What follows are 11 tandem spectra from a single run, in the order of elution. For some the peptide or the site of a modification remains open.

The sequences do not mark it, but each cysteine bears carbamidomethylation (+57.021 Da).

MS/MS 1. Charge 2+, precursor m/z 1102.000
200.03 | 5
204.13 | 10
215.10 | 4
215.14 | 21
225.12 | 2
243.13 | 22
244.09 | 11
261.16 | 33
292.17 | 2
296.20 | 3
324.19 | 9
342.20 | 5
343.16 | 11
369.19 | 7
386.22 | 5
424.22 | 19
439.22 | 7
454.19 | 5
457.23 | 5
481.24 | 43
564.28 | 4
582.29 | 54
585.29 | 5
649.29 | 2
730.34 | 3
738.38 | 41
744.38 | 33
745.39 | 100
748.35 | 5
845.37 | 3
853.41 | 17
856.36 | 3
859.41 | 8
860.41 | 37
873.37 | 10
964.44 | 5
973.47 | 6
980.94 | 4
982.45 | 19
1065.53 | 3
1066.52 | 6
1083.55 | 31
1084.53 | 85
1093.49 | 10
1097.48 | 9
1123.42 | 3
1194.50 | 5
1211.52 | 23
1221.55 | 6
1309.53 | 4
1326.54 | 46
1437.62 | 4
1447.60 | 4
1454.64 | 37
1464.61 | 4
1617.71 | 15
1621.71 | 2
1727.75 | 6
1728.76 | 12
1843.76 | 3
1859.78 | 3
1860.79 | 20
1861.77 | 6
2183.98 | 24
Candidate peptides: no reliable match
Observed mass: 2201.985 Da

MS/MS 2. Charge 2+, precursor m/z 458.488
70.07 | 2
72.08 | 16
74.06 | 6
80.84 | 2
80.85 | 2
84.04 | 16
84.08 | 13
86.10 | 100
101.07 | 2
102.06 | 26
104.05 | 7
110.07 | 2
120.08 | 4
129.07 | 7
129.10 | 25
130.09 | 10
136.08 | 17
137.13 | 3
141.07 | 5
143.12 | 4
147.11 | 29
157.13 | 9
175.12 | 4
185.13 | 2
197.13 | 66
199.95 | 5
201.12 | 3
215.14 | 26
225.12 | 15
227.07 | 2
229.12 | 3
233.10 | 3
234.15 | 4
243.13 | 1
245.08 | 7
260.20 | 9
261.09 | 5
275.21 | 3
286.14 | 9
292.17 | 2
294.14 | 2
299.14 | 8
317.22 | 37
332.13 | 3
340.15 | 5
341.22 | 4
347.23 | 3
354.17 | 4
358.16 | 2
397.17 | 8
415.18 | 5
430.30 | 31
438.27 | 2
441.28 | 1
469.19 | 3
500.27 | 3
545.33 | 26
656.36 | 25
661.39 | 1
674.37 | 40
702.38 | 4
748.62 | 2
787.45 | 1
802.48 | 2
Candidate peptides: unknown
Observed mass: 914.961 Da
Part of the spectrum fits: ELEDLGLK (2+), giving y1 147.11, b2 243.13, y2 260.20, y3 317.22, y4 430.30, y5 545.33, y6 674.37, y7 787.45

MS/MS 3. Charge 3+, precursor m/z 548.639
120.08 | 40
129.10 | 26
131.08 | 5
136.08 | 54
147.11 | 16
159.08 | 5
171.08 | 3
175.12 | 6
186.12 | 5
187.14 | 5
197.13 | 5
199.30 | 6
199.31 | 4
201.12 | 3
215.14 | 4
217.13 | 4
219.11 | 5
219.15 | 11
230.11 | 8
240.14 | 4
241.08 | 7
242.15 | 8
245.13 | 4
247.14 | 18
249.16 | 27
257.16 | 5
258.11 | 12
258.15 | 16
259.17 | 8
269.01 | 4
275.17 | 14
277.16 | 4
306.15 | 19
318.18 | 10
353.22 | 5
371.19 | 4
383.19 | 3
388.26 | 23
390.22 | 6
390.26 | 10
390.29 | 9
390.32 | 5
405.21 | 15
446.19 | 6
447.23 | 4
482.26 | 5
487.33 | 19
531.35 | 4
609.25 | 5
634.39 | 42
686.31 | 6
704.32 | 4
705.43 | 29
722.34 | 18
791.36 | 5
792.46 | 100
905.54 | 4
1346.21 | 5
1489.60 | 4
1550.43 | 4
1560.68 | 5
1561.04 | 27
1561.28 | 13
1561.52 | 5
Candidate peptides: unassigned
Observed mass: 1642.895 Da

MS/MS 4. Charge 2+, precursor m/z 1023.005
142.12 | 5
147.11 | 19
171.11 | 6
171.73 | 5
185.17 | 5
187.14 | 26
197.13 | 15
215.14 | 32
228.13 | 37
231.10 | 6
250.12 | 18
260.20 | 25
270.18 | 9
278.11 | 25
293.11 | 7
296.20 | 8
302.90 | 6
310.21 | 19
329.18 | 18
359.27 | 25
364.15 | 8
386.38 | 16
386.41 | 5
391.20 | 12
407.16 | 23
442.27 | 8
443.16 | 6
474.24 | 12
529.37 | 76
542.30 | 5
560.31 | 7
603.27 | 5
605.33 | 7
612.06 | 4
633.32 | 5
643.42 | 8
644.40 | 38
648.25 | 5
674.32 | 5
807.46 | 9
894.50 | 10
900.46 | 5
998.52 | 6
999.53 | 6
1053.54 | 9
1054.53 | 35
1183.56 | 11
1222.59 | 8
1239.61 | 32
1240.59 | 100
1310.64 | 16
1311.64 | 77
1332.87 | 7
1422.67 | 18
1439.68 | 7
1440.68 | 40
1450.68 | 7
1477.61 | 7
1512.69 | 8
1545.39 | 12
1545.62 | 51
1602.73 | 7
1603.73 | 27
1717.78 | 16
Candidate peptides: not identified
Observed mass: 2043.995 Da

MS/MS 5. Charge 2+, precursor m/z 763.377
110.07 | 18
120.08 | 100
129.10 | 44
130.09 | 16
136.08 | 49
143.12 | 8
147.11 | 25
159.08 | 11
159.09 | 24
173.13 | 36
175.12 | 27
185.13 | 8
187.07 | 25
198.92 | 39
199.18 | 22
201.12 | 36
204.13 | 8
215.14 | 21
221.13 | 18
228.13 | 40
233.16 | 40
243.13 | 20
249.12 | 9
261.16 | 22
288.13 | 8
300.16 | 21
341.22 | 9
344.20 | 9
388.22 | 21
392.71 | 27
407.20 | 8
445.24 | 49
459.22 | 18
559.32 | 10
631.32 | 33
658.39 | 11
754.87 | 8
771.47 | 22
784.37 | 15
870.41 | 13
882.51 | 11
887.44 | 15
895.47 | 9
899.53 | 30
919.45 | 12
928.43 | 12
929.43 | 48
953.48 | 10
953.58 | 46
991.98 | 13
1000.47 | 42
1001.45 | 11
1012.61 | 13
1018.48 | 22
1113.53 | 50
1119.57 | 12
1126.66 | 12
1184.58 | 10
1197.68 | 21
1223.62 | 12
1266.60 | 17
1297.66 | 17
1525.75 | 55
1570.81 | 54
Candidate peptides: no peptide assigned
Observed mass: 1524.739 Da
Part of the spectrum fits: FLTFMQQWGPSGK (2+), giving y1 147.11, y2 204.13, b2 261.16, y4 388.22, y5 445.24, y6 631.32, y8 887.44, y9 1018.48, y11 1266.60

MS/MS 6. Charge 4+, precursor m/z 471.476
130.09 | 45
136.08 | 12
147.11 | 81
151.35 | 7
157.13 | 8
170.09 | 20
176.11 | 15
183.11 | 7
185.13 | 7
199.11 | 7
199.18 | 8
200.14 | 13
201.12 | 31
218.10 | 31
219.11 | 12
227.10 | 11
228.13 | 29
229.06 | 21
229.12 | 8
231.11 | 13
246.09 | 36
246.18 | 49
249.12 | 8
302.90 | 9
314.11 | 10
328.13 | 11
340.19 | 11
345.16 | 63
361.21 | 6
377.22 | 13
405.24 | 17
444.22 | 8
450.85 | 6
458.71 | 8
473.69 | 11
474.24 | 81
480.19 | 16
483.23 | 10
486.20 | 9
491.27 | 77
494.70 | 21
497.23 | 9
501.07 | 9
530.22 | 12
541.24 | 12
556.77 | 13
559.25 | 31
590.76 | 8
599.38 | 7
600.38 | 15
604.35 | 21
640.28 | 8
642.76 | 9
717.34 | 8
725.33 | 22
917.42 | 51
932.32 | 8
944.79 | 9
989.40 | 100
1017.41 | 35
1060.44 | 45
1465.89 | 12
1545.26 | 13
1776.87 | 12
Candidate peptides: no reliable match
Observed mass: 1881.875 Da

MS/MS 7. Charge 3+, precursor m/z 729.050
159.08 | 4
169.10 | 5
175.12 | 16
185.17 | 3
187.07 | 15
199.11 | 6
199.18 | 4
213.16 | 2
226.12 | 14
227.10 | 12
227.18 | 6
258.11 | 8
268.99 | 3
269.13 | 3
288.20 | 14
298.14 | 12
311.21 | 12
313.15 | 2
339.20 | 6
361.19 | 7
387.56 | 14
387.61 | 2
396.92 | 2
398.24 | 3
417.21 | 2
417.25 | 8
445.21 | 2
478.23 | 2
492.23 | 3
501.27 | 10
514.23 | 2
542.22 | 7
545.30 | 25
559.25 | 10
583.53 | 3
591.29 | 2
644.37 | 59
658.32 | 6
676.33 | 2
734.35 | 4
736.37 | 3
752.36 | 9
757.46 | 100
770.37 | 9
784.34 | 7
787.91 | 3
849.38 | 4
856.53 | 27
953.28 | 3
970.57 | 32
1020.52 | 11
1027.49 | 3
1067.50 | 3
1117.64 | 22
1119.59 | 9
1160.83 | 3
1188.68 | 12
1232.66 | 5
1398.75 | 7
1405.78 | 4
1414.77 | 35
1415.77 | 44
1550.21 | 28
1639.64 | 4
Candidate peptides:
1. GEASSPAGIPEAFNVLVQELR with an M+1 precursor - 90%
Modified residues: none; Explained intensity: 75%; Observed mass: 2184.128 Da (M+1 peak)
Fragment ions:
- 757.46: y6
- 644.37: y5
- 1415.77: y12 M+1
- 1414.77: y12
- 970.57: y8
- 856.53: y7
- 545.30: y4
- 1117.64: y9
- 175.12: y1
- 187.07: b2
- 226.12: int(PAG)
- 288.20: y2
- 1188.68: y10
- 227.10: int(PE)
- 298.14: int(PEA)
- 559.25: int(PEAFN)
- 752.36: b9-H2O
- 770.37: b9
- 258.11: b3
- 417.25: y3
- 361.19: int(FNV)
- 339.20: int(PAGI)
- 199.11: int(PE-CO)
- 658.32: int(PEAFNV)
- 169.10: int(PA)
- 159.08: a2
- 185.17: int(VL-CO)
- 1067.50: b12
- 313.15: int(SPAG)
- 213.16: int(VL)
- 445.21: int(PEAF)

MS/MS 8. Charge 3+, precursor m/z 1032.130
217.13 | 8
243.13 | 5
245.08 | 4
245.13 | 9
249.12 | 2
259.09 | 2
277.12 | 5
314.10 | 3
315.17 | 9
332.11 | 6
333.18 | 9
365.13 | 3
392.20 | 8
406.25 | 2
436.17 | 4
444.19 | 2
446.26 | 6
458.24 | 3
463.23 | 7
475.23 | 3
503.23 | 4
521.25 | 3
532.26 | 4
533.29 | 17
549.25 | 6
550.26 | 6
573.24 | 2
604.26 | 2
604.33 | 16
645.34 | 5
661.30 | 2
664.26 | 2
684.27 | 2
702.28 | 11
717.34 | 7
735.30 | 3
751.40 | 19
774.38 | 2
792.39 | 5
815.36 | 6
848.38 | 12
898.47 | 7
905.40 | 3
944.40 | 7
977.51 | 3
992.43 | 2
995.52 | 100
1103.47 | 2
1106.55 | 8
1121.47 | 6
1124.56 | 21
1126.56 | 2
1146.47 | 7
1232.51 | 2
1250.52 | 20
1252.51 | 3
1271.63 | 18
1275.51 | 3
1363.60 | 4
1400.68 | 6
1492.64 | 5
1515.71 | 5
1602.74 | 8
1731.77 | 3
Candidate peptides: no reliable match
Observed mass: 3093.368 Da

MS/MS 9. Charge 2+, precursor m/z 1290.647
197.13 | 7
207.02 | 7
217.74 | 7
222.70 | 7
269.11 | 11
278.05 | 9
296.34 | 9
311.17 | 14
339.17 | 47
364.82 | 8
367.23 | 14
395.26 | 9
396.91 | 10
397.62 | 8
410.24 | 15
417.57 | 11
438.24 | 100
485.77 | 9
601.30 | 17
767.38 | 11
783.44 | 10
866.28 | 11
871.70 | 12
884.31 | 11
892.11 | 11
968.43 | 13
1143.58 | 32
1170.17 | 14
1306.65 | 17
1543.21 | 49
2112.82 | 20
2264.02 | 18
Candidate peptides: unidentified
Observed mass: 2579.279 Da

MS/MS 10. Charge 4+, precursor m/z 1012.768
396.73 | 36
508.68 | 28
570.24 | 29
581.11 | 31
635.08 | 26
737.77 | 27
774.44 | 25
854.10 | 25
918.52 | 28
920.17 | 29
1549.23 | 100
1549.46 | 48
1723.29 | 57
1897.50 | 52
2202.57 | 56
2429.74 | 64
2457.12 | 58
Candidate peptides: no peptide assigned
Observed mass: 4047.043 Da

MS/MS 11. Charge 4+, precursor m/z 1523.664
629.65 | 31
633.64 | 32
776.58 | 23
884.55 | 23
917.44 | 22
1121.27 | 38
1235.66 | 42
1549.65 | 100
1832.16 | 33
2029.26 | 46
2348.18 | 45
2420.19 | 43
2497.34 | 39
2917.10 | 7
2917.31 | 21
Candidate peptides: no reliable match
Observed mass: 6090.627 Da

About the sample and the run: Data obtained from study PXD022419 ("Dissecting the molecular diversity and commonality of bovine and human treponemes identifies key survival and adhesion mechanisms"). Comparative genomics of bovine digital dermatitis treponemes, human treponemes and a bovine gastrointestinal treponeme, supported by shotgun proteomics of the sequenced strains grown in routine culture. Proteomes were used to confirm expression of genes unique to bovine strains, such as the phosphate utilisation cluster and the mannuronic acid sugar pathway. Sample details: organism: Treponema phagedenis; material: cell pellet. Protein digestion was performed with trypsin. The peptides were measured on Q Exactive.